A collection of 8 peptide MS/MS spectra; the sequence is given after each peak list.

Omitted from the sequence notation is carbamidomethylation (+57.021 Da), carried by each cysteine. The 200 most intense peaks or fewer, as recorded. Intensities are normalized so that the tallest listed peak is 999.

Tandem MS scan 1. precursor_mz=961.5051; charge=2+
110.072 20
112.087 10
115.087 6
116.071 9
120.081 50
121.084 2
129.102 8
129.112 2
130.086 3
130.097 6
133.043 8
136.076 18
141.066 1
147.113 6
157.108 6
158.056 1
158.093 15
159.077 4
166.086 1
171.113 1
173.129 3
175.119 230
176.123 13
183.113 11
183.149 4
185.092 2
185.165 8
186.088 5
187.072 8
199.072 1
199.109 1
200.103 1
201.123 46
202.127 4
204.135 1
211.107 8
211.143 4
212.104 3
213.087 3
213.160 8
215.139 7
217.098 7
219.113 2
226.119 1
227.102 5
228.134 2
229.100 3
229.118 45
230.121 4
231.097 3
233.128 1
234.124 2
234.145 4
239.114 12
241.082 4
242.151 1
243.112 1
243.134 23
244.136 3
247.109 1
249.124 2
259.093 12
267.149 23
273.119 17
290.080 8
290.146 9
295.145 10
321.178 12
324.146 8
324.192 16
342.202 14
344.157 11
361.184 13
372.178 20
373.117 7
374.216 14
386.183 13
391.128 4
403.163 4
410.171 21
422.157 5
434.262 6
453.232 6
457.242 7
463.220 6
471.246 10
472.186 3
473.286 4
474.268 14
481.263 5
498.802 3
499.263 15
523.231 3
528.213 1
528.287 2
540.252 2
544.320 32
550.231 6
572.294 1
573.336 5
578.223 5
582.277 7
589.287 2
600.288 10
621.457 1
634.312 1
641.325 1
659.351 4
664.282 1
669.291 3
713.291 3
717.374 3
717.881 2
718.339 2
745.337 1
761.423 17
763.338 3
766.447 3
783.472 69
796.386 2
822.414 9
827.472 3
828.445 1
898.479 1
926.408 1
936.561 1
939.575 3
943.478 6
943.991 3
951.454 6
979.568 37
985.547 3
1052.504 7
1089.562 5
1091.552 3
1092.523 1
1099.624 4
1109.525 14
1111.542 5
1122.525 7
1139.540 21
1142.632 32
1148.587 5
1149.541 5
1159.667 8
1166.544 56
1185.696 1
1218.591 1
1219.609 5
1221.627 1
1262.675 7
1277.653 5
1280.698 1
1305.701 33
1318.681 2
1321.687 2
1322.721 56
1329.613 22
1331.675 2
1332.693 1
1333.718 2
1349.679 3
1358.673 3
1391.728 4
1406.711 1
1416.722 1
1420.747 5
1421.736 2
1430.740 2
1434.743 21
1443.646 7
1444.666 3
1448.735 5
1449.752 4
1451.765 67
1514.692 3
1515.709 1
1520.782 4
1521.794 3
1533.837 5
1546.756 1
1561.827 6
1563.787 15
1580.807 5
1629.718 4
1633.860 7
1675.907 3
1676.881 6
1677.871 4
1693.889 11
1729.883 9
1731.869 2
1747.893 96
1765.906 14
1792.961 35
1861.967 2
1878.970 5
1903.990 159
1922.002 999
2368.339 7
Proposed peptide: LDELEGALHQAKEELAR
Estimated confidence: 0.85
PTMs: none
Intensity explained: 58%
Peaks accounted for:
110.072: immonium H
112.087: immonium R-NH3
129.112: immonium R
157.108: y1-H2O
158.093: y1-NH3
175.119: y1
176.123: y1 iso1
201.123: a2
202.127: a2 iso1
211.107: b2-H2O
229.118: b2
230.121: b2 iso1
242.151: internal GAL
372.178: internal ELE
453.232: b4-H2O
457.242: internal QAKE
471.246: b4
572.294: a5
582.277: b5-H2O
600.288: b5
717.374: y13-H2O++
717.881: y13-H2O++ iso1
1305.701: b12
1322.721: y12
1416.722: b13-H2O
1434.743: b13
1451.765: y13
1546.756: b14-NH3
1563.787: b14
1675.907: y15-H2O
1676.881: b15
1677.871: b15 iso1
1693.889: y15
1729.883: b16-H2O
1747.893: b16
1922.002: prec

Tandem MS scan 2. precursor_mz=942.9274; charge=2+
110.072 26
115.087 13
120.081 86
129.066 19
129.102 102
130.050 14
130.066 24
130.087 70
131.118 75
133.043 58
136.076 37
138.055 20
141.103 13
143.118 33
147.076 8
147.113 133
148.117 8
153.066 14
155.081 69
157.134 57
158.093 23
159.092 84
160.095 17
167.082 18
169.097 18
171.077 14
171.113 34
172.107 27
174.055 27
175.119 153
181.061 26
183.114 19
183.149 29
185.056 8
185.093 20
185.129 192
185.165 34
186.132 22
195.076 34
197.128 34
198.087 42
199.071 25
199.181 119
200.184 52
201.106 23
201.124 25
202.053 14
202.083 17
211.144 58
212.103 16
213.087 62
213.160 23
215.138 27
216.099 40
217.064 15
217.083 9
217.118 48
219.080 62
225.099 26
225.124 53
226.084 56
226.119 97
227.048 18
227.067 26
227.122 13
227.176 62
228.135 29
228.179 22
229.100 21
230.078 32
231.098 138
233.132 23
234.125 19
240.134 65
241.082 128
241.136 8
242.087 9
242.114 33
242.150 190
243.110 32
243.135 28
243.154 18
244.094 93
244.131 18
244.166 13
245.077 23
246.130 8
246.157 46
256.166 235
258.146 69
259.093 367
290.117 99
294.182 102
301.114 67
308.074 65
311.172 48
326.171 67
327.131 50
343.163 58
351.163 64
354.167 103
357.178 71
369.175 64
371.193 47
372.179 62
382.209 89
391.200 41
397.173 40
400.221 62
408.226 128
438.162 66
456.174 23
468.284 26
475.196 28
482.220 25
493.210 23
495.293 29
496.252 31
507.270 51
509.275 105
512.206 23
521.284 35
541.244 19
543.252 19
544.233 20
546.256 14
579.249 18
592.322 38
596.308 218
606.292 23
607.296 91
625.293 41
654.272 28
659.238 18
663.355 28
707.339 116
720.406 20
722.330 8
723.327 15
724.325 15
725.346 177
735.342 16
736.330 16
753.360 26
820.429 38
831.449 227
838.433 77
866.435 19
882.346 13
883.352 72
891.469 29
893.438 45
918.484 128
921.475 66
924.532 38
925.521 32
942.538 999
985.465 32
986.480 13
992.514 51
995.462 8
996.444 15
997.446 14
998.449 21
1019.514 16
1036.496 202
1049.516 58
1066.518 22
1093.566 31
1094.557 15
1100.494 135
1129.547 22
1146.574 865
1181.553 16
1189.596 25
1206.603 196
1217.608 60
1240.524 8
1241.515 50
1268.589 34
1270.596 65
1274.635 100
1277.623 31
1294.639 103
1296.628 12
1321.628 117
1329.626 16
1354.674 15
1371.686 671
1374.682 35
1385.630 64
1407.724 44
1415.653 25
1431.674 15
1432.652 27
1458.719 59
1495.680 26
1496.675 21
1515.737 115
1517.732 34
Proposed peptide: EELQDGIDM(ox)IESTNFK
Estimated confidence: 0.99
PTMs: oxidation on M9
Intensity explained: 28%
Peaks accounted for:
120.081: immonium F
129.102: y1-H2O
130.087: y1-NH3
147.113: y1
148.117: y1 iso1
231.098: a2
241.082: b2-H2O
242.087: b2-H2O iso1
259.093: b2
294.182: y2
301.114: internal QDG
354.167: b3-H2O
357.178: internal LQD
371.193: internal ELQ
372.179: b3
391.200: y3-NH3
408.226: y3
482.220: b4-H2O
509.275: y4
596.308: y5
607.296: y10++
654.272: b6-H2O
707.339: y6-H2O
725.346: y6
820.429: y7-H2O
838.433: y7
921.475: y8-CH4SO
985.465: y8
1036.496: y9-CH4SO
1100.494: y9
1206.603: y11-CH4SO
1270.596: y11
1321.628: y12-CH4SO
1385.630: y12
1495.680: y13-H2O
1496.675: y13-H2O iso1

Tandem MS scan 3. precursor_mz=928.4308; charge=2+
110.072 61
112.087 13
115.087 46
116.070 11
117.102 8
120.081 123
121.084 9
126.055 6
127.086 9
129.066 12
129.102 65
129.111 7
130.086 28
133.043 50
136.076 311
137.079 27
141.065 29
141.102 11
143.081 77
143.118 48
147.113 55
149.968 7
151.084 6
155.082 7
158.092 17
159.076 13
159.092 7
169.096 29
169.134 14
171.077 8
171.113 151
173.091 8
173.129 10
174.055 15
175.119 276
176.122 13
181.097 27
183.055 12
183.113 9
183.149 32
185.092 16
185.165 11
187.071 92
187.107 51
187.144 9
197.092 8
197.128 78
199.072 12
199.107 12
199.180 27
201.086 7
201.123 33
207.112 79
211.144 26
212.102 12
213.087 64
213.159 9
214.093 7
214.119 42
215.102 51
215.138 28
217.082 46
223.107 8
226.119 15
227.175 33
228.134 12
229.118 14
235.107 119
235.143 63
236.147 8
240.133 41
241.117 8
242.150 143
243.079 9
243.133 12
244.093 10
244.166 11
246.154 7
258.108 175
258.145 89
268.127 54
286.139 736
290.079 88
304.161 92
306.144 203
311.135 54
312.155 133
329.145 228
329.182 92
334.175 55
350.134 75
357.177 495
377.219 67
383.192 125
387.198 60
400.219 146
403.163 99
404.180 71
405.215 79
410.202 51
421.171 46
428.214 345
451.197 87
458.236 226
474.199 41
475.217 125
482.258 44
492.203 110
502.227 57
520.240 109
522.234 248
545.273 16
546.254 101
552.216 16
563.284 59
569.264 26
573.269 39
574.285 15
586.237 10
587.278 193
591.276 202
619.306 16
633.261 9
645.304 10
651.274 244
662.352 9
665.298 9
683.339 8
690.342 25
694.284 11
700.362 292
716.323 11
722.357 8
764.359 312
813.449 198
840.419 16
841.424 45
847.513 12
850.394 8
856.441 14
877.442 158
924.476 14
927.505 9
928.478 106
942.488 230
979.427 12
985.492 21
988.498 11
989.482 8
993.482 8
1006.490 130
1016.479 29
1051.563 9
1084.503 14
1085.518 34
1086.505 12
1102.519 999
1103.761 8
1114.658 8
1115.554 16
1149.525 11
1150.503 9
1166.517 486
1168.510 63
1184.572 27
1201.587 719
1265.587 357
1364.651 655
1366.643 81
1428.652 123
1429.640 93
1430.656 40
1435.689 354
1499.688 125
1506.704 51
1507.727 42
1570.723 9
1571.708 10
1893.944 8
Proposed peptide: ADVAAYVCEILEAM(ox)ER
Estimated confidence: 0.99
PTMs: oxidation on M14
Intensity explained: 69%
Peaks accounted for:
112.087: immonium R-NH3
133.043: immonium C(cam)
136.076: immonium Y
137.079: immonium Y iso1
158.092: y1-NH3
159.076: a2
175.119: y1
176.122: y1 iso1
187.071: b2
242.150: internal VAA
258.145: a3
268.127: b3-H2O
286.139: b3
304.161: y2
306.144: internal AAY
329.182: a4
334.175: internal AYV
357.177: b4
387.198: y3-CH4SO
400.219: a5
403.163: internal CEI
405.215: internal VAAY
410.202: b5-H2O
428.214: b5
451.197: y3
458.236: y4-CH4SO
522.234: y4
552.216: internal YVCE
563.284: a6
573.269: b6-H2O
587.278: y5-CH4SO
591.276: b6
633.261: y5-H2O
651.274: y5
662.352: a7
690.342: b7
700.362: y6-CH4SO
764.359: y6
813.449: y7-CH4SO
877.442: y7
942.488: y8-CH4SO
979.427: b9
1006.490: y8
1102.519: y9-CH4SO
1166.517: y9
1201.587: y10-CH4SO
1265.587: y10
1364.651: y11-CH4SO
1428.652: y11
1435.689: y12-CH4SO
1499.688: y12
1570.723: y13

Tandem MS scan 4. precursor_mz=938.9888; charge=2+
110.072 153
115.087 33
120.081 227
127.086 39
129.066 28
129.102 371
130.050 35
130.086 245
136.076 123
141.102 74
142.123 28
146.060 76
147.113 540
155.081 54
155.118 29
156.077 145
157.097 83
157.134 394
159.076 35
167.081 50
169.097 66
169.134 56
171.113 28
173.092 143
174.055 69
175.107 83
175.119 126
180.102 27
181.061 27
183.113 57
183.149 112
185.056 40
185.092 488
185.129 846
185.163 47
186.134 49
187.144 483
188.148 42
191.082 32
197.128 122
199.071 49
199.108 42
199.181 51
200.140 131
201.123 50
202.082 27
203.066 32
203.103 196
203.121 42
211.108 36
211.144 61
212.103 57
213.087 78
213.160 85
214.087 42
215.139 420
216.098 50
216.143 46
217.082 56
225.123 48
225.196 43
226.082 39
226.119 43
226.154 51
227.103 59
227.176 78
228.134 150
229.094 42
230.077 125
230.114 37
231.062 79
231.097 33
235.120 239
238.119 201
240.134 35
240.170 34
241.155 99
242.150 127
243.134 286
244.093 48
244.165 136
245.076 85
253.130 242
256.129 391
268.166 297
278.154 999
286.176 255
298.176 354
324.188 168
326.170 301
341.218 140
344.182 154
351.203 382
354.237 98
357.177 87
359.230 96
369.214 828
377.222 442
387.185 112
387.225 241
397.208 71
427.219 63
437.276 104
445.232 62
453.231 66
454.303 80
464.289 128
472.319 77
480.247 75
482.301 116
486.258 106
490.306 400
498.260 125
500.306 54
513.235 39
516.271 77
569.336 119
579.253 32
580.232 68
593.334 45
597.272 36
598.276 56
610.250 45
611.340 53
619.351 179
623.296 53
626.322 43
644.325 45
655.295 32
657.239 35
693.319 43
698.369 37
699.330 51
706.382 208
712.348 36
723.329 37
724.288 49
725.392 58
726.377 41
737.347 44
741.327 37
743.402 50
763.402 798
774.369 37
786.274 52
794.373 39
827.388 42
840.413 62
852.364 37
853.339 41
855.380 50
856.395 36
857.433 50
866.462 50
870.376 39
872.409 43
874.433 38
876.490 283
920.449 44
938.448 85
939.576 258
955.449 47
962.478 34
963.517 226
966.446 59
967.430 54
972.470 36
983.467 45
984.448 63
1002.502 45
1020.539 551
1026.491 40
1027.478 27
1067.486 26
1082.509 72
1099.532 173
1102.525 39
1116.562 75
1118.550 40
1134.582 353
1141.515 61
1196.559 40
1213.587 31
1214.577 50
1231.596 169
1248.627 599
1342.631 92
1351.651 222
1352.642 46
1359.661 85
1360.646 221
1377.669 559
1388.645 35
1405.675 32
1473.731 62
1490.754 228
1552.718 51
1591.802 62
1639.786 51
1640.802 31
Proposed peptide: IATTLENNGSLGSELVMK
Estimated confidence: 0.99
PTMs: none
Intensity explained: 59%
Peaks accounted for:
129.102: y1-H2O
130.086: y1-NH3
147.113: y1
155.081: internal AT-H2O
157.134: a2
171.113: internal LG
173.092: internal AT
175.107: internal TT-CO
183.113: internal SL-H2O
185.092: internal TT-H2O
185.129: b2
185.163: internal LV-CO
186.134: b2 iso1
187.144: internal TL-CO
188.148: internal TL-CO iso1
197.128: internal TL-H2O
199.071: internal SE-H2O
201.123: internal SL
203.103: internal TT
213.160: internal LV
215.139: internal TL
216.098: internal EN-CO
216.143: internal TL iso1
217.082: internal SE
225.123: internal LE-H2O
226.082: internal EN-H2O
229.094: internal NN
243.134: internal LE
244.093: internal EN
268.166: b3-H2O
278.154: y2
286.176: b3
326.170: internal TLE-H2O
344.182: internal TLE
357.177: internal LEN
359.230: a4
369.214: b4-H2O
377.222: y3
387.185: internal LGSE
387.225: b4
445.232: internal TTLE
482.301: b5-H2O
490.306: y4
500.306: b5
611.340: b6-H2O
619.351: y5
706.382: y6
763.402: y7
840.413: b8-NH3
857.433: b8
876.490: y8
963.517: y9
1020.539: y10
1134.582: y11
1231.596: y12-NH3
1248.627: y12
1359.661: y13-H2O
1360.646: y13-NH3
1377.669: y13
1473.731: y14-NH3
1490.754: y14
1591.802: y15

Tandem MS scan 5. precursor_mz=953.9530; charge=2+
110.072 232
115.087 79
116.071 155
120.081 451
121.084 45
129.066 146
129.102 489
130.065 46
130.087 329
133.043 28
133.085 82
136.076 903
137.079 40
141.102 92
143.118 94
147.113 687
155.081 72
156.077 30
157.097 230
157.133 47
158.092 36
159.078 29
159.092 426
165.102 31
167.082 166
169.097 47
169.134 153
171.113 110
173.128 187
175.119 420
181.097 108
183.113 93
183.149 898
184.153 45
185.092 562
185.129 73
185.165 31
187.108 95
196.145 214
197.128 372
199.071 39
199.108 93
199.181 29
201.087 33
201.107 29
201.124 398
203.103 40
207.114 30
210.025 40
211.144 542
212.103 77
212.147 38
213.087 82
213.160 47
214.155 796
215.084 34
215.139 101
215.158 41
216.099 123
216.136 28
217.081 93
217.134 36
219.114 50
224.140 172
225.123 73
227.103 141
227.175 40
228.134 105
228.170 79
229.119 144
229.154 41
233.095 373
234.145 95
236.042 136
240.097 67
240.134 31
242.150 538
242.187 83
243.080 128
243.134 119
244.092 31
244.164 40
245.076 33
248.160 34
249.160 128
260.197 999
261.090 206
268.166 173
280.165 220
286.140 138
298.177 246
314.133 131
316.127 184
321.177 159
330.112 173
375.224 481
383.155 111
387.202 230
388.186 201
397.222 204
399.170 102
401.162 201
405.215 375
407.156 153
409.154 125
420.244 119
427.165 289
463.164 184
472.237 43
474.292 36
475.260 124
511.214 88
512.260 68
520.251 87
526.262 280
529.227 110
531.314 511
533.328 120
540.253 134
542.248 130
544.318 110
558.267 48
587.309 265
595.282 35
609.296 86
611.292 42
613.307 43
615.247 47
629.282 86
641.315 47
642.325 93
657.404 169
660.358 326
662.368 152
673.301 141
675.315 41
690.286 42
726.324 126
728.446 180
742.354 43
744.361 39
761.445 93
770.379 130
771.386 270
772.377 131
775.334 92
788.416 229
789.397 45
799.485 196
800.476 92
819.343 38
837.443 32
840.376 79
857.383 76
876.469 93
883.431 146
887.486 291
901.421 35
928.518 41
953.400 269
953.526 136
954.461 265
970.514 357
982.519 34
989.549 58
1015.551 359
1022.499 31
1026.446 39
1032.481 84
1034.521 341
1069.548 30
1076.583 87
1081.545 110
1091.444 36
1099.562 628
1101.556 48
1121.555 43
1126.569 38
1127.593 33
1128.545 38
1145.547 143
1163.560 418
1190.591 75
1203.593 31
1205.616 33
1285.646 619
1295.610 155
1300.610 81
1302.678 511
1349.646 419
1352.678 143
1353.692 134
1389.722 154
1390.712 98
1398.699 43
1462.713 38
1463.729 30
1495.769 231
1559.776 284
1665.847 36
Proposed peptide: EMSPLWEM(ox)VQEGVDIK
Estimated confidence: 0.99
PTMs: oxidation on M8
Intensity explained: 34%
Peaks accounted for:
129.102: y1-H2O
130.087: y1-NH3
147.113: y1
159.092: immonium W
233.095: a2
242.187: y2-H2O
243.080: b2-H2O
260.197: y2
261.090: b2
280.165: internal SPL-H2O
286.140: internal EGV
298.177: internal SPL
330.112: b3-H2O
375.224: y3
397.222: internal PLW
427.165: b4-H2O
463.164: internal WEM(ox)
474.292: y4
526.262: internal PLWE
531.314: y5
540.253: b5-H2O
660.358: y6
673.301: internal PLWEM(ox)
726.324: b6-H2O
771.386: y7-NH3
788.416: y7
887.486: y8
1034.521: y9
1099.562: y10-CH4SO
1145.547: y10-H2O
1163.560: y10
1285.646: y11-CH4SO
1349.646: y11
1462.713: y12
1559.776: y13

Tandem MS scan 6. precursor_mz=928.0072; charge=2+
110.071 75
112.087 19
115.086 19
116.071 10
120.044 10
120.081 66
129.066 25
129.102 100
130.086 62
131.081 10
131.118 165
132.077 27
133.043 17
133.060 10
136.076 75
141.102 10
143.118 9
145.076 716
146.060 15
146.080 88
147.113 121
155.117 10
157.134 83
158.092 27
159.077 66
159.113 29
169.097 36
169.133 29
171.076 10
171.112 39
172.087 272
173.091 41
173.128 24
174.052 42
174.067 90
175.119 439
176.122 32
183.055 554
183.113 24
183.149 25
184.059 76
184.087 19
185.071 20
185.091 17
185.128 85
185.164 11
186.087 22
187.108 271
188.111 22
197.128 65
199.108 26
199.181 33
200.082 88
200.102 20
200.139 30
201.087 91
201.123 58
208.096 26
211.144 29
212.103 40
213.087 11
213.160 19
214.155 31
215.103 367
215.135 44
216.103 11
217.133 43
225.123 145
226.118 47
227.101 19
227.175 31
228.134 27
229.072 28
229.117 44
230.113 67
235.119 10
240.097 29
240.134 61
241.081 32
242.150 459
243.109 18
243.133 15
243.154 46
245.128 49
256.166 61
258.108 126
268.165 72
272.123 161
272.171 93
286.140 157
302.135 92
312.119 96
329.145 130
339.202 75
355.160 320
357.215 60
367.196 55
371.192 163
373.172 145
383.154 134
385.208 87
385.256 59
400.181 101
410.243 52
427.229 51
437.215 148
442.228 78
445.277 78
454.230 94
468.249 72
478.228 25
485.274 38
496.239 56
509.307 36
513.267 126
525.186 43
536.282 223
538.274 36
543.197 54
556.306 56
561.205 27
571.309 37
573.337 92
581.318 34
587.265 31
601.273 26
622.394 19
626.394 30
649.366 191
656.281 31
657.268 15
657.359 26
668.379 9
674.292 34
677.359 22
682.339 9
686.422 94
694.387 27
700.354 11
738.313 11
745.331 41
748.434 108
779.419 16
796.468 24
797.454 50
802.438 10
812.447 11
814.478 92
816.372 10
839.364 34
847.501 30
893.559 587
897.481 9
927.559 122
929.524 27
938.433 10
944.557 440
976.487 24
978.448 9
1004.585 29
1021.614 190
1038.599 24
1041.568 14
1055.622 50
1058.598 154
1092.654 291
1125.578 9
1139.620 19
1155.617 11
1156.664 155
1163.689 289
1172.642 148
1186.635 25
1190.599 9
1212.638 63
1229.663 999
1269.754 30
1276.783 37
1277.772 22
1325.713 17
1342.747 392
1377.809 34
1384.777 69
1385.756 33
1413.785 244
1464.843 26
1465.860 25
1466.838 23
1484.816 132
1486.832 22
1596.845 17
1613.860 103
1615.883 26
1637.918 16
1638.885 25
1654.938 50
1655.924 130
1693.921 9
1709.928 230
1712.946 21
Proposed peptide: LQEAAIGNNPVVIVFDR
Estimated confidence: 0.99
PTMs: none
Intensity explained: 35%
Peaks accounted for:
112.087: immonium R-NH3
120.081: immonium F
158.092: y1-NH3
175.119: y1
176.122: y1 iso1
214.155: a2
225.123: b2-NH3
242.150: b2
243.154: b2 iso1
256.166: internal AAI
272.123: internal EAA
329.145: internal QEA
371.192: b3
385.208: internal EAAI
400.181: internal QEAA
437.215: y3
442.228: b4
485.274: a5
496.239: b5-NH3
513.267: b5
536.282: y4
649.366: y5
748.434: y6
847.501: y7
944.557: y8
1041.568: y9-NH3
1058.598: y9
1155.617: y10-NH3
1172.642: y10
1212.638: y11-NH3
1229.663: y11
1325.713: y12-NH3
1342.747: y12
1413.785: y13
1484.816: y14
1596.845: y15-NH3
1613.860: y15

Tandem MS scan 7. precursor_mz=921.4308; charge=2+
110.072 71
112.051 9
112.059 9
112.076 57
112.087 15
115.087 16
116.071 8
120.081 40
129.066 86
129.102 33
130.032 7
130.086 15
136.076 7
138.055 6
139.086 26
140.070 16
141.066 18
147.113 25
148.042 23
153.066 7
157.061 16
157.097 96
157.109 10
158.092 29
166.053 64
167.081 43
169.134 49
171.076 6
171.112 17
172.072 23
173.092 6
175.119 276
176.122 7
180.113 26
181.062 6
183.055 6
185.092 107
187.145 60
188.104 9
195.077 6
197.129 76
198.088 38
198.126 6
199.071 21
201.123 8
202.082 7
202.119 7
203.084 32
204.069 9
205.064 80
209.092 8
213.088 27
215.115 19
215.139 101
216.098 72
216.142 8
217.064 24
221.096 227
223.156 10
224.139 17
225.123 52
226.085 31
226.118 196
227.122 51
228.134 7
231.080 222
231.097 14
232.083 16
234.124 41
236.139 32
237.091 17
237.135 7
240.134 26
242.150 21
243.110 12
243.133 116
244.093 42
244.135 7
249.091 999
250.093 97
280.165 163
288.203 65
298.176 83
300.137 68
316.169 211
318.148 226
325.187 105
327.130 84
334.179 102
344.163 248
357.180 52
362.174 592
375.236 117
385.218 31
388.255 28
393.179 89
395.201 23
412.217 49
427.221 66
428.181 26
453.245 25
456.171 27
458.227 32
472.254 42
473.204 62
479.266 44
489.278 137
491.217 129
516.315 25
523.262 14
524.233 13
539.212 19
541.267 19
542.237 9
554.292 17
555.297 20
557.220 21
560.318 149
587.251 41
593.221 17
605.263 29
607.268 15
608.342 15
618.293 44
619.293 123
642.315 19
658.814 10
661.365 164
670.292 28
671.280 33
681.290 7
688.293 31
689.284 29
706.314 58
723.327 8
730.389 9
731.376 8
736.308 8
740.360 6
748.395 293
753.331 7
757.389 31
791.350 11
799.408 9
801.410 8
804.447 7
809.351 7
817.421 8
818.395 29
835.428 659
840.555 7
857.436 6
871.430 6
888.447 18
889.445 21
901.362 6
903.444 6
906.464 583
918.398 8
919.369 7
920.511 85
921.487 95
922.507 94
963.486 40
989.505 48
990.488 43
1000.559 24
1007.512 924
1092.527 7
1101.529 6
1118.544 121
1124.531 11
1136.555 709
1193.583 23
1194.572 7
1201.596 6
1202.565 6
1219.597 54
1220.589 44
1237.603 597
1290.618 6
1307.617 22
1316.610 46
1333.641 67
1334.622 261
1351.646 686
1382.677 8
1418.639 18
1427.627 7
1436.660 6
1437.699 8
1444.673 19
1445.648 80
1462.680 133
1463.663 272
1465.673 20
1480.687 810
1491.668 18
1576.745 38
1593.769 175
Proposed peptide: M(ox)TIENTETASSTANSLR
Estimated confidence: 0.99
PTMs: oxidation on M1
Intensity explained: 74%
Peaks accounted for:
112.087: immonium R-NH3
157.109: y1-H2O
158.092: y1-NH3
173.092: internal TA
175.119: y1
176.122: y1 iso1
185.092: b2-CH4SO
187.145: internal TI-CO
188.104: internal NT-CO
197.129: internal TI-H2O
198.088: internal NT-H2O
201.123: internal SL
202.082: internal NS
213.088: internal TE-H2O
215.139: internal TI
216.098: internal NT
216.142: internal TI iso1
221.096: a2
225.123: internal IE-H2O
231.080: b2-H2O
231.097: internal TE
232.083: b2-H2O iso1
243.133: internal IE
244.093: internal EN
244.135: internal IE iso1
249.091: b2
250.093: b2 iso1
288.203: y2
298.176: b3-CH4SO
334.179: a3
344.163: b3-H2O
357.180: internal IEN
362.174: b3
375.236: y3
427.221: b4-CH4SO
458.227: internal TIEN
472.254: y4-NH3
473.204: b4-H2O
489.278: y4
491.217: b4
560.318: y5
587.251: b5-H2O
605.263: b5
661.365: y6
688.293: b6-H2O
689.284: b6-NH3
706.314: b6
730.389: y7-H2O
748.395: y7
817.421: y8-H2O
818.395: y8-NH3
835.428: y8
888.447: y9-H2O
889.445: y9-NH3
906.464: y9
919.369: b8-NH3
989.505: y10-H2O
990.488: y10-NH3
1007.512: y10
1118.544: y11-H2O
1136.555: y11
1219.597: y12-H2O
1237.603: y12
1333.641: y13-H2O
1334.622: y13-NH3
1351.646: y13
1462.680: y14-H2O
1463.663: y14-NH3
1480.687: y14
1576.745: y15-NH3
1593.769: y15

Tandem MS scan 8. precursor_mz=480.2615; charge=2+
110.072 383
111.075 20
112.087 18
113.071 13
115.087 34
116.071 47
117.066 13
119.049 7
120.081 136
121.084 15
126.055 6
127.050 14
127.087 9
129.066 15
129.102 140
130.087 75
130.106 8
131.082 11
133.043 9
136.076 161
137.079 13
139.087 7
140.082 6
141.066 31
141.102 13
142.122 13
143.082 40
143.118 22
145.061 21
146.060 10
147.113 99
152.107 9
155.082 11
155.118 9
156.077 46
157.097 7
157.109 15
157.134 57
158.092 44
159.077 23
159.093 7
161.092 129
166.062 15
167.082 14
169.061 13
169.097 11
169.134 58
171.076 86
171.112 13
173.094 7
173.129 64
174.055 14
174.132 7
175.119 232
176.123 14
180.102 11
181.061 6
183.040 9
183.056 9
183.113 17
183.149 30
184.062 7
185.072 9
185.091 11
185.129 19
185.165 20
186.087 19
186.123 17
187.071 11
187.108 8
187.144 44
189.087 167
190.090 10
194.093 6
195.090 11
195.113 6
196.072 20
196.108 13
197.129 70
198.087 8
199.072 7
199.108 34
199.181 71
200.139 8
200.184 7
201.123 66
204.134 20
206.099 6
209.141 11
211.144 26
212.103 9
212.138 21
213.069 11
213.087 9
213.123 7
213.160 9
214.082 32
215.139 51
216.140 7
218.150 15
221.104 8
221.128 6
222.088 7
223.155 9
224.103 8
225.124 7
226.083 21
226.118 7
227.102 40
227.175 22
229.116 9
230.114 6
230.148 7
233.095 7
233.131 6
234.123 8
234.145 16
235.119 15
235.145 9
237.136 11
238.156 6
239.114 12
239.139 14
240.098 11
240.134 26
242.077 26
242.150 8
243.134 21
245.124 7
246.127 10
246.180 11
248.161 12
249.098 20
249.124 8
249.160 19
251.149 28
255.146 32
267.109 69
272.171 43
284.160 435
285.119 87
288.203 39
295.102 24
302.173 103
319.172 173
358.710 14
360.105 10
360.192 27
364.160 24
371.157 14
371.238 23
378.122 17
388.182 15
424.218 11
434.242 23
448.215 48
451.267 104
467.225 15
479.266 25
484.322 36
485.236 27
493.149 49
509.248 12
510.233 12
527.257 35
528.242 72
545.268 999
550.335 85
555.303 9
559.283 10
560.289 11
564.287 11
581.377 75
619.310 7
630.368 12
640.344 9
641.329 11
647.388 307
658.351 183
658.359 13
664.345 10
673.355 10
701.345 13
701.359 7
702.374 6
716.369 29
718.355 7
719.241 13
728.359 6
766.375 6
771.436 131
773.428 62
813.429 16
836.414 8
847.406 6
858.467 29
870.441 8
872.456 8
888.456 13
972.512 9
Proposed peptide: TSLLPEGSR
Estimated confidence: 0.99
PTMs: none
Intensity explained: 46%
Peaks accounted for:
112.087: immonium R-NH3
117.066: internal GS-CO
127.050: internal GS-H2O
145.061: internal GS
157.109: y1-H2O
158.092: y1-NH3
159.077: internal EG-CO
161.092: a2
169.061: internal EG-H2O
171.076: b2-H2O
173.129: internal SL-CO
174.132: internal SL-CO iso1
175.119: y1
176.123: y1 iso1
183.113: internal SL-H2O
183.149: internal LP-CO
187.071: internal EG
189.087: b2
190.090: b2 iso1
199.108: internal PE-CO
199.181: internal LL-CO
200.184: internal LL-CO iso1
201.123: internal SL
211.144: internal LP
227.102: internal PE
227.175: internal LL
245.124: y2-NH3
284.160: b3-H2O
302.173: b3
319.172: y3
371.157: internal PEGS
448.215: y4
527.257: y5-H2O
528.242: y5-NH3
545.268: y5
640.344: y6-H2O
641.329: y6-NH3
658.351: y6
771.436: y7
858.467: y8

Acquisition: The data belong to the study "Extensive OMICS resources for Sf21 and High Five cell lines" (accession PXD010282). The study covers Spodoptera frugiperda and Trichoplusia ni. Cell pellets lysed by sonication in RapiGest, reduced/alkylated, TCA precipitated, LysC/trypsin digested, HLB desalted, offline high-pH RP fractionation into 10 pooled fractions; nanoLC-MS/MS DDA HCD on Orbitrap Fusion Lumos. For digestion, trypsin was used. Fragment m/z values are singly charged equivalents where a charge could be assigned, and as recorded otherwise.